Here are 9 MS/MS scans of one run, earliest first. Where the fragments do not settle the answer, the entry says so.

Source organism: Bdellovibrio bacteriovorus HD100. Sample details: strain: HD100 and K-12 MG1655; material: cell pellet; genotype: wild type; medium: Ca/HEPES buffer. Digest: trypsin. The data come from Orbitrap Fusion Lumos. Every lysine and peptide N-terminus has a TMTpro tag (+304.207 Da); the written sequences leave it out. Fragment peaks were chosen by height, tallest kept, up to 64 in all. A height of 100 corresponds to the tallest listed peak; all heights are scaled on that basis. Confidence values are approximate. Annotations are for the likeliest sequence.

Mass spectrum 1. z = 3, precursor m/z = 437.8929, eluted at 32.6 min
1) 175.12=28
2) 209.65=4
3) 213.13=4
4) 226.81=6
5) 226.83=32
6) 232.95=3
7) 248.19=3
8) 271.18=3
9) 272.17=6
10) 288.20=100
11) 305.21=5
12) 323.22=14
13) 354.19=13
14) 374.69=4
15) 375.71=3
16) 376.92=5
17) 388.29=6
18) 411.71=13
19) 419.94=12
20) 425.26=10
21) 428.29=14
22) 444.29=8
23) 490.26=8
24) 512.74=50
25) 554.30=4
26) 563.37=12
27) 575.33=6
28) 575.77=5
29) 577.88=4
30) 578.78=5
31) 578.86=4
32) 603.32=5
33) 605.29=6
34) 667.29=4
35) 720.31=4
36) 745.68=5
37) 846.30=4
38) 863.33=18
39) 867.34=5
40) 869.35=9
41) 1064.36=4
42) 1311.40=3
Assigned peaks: y1 +R at 175.12, y2 +I at 288.20, y4 +SD at 490.26, y5 +D at 605.29, y6 +D at 720.31, b3^2+ +RMD at 354.19, b4^2+ +D at 411.71, b6^2+ +SD at 512.74, y2-17 at 271.18, b2-17 at 575.33, cleaved tag at 305.21
Matches:
  RMDDSDIR - fairly confident, 85%
  other - doubtful, 15%
Elemental formula: C46[13C]7H91N15[15N]2O19S; Calculated monoisotopic mass: 1310.6573 Da; Precursor error: -0.4 ppm; Matched intensity: 51%; Neutral mass: 1310.657 Da

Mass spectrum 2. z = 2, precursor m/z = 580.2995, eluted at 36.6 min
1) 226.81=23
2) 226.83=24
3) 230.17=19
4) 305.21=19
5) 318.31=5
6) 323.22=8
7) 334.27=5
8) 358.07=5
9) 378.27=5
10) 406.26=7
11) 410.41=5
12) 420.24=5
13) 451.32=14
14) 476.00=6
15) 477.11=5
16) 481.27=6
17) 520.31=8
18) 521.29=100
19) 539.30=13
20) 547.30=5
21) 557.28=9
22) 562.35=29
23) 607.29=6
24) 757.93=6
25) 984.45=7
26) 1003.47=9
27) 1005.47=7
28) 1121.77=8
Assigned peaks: -
Matches: unassigned
Neutral mass: 1158.584 Da

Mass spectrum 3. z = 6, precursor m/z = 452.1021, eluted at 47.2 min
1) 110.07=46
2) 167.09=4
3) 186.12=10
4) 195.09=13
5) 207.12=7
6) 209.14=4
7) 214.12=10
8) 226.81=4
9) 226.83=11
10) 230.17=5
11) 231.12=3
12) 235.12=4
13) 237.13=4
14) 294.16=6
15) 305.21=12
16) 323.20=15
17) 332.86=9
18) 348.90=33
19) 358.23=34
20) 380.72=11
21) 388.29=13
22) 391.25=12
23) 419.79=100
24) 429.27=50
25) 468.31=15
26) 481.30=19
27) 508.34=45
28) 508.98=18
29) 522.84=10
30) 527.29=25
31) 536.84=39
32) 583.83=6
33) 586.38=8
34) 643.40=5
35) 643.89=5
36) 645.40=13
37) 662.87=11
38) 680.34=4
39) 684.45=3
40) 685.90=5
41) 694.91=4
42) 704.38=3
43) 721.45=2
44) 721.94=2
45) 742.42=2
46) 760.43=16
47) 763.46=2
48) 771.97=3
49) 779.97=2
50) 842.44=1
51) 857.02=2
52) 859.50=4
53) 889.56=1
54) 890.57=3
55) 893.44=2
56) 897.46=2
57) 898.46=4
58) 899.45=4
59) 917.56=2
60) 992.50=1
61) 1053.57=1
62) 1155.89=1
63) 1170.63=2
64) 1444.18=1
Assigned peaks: -
Matches: no reliable match
Neutral mass: 2706.569 Da

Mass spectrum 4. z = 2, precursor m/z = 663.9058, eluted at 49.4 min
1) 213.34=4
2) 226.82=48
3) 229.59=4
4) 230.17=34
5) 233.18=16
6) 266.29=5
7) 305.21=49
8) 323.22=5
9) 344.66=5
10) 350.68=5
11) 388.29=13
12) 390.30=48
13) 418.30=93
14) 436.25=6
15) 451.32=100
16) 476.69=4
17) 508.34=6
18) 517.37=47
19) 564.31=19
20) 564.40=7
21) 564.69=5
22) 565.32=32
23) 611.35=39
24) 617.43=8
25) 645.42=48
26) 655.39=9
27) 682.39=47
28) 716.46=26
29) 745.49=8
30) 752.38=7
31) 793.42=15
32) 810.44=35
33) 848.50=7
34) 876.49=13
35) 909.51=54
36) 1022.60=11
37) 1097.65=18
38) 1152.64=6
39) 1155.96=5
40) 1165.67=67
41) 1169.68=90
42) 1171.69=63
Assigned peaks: -
Matches: no reliable match
Neutral mass: 1325.797 Da

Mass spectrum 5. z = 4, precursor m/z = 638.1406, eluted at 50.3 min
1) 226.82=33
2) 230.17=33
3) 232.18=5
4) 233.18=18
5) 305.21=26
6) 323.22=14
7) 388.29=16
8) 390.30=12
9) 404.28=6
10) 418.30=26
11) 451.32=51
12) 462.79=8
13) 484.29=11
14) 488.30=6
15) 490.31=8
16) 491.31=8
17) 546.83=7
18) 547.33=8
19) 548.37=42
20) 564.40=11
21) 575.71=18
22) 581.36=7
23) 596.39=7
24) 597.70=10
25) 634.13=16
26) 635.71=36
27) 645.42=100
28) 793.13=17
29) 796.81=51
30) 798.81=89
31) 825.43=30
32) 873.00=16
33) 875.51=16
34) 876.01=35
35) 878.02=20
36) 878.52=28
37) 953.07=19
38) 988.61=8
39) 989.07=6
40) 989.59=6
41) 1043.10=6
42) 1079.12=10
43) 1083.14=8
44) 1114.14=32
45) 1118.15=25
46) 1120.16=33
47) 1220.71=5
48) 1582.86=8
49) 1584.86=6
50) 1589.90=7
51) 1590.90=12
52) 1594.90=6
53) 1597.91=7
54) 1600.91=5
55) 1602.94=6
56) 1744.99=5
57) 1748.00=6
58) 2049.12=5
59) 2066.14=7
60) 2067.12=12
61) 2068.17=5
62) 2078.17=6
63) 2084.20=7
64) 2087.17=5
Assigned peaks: y1 +K at 451.32, y2 +P at 548.37, y3 +P at 645.42, y3^2+ at 323.22, y5^2+ +KN at 596.39, y7^3+ +TK at 575.71, b1 +I at 418.30, b2 +Y at 581.36, b4 +ED at 825.43, b7^3+ +TKK at 597.70, b8^2+ +N at 953.07, b8^3+ at 635.71, a1 at 390.30, cleaved tag at 305.21
Matches:
  IYEDTKKNPPK - confident, 98%
Elemental formula: C92[13C]28H197N19[15N]8O31; Calculated monoisotopic mass: 2548.5371 Da; Precursor error: -1.5 ppm; Matched intensity: 36%; Neutral mass: 2548.533 Da

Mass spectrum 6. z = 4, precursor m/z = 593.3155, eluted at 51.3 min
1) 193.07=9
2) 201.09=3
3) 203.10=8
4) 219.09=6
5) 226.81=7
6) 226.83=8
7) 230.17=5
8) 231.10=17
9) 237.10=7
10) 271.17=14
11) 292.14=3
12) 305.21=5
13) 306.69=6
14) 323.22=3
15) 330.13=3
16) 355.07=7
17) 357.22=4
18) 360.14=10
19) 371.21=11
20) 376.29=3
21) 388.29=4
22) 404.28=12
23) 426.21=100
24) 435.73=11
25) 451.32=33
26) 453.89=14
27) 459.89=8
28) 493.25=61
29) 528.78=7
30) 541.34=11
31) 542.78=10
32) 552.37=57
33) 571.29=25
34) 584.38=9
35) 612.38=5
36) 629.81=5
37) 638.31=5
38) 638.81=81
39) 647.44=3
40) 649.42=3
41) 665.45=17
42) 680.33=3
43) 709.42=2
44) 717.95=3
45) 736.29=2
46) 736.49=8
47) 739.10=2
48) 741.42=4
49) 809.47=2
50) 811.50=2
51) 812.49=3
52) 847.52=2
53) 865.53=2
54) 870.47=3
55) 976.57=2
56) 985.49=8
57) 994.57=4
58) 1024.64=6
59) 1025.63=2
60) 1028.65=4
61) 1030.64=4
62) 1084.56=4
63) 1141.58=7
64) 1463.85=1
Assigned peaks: -
Matches: unidentified
Neutral mass: 2369.233 Da

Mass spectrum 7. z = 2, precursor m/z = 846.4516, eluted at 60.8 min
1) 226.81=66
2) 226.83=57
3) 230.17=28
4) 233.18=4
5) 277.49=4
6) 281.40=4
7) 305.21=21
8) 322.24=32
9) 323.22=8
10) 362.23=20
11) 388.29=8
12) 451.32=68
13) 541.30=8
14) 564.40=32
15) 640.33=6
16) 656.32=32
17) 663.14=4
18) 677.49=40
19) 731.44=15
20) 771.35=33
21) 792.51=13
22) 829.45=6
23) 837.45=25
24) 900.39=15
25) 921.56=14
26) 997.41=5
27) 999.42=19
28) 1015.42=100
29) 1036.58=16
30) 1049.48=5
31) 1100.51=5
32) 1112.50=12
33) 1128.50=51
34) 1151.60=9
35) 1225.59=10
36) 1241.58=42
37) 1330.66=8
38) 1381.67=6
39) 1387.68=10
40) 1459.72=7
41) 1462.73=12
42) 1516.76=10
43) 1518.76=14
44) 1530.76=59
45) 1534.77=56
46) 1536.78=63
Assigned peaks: -
Matches: not identified
Neutral mass: 1690.889 Da

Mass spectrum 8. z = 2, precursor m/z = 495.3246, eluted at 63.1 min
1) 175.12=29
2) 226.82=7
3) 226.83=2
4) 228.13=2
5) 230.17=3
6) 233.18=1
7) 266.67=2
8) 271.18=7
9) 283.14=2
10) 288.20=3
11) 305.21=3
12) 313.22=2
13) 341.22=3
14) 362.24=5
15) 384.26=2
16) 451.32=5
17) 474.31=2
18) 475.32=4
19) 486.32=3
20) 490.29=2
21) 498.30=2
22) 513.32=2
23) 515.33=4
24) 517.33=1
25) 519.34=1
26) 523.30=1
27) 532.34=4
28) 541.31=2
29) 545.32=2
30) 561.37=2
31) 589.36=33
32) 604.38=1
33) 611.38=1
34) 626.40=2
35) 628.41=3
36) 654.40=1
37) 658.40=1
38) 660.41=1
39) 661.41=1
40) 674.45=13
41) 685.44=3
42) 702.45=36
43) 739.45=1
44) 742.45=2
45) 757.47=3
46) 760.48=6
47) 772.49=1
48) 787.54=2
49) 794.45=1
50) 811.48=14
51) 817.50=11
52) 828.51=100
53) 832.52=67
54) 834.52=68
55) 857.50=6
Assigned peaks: y1 +R at 175.12, y2 +I at 288.20, y5 +GGL at 515.33, y6 +L at 628.41, b1 +G at 362.24, b2 +L at 475.32, b3 +G at 532.34, b4 +G at 589.36, b5 +L at 702.45, y2-17 at 271.18, y3-17 at 384.26, y5-17 at 498.30, y6-17 at 611.38, a4 at 561.37, a5 at 674.45, precursor-18^2+ at 486.32, int LGG at 228.13, int LGGL at 341.22, cleaved tag at 305.21
Matches:
  GLGGLIR - fairly confident, 85%
  other - doubtful, 15%
Elemental formula: C38[13C]7H81N11[15N]2O11; Calculated monoisotopic mass: 988.6354 Da; Precursor error: -0.8 ppm; Matched intensity: 32%; Neutral mass: 988.635 Da

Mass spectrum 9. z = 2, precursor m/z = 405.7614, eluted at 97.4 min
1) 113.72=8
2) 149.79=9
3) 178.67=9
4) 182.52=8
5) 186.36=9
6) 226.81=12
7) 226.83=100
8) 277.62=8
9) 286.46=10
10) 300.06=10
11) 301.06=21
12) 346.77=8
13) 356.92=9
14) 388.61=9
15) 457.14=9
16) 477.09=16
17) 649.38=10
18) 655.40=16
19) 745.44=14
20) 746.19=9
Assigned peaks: -
Matches: no confident match
Neutral mass: 809.508 Da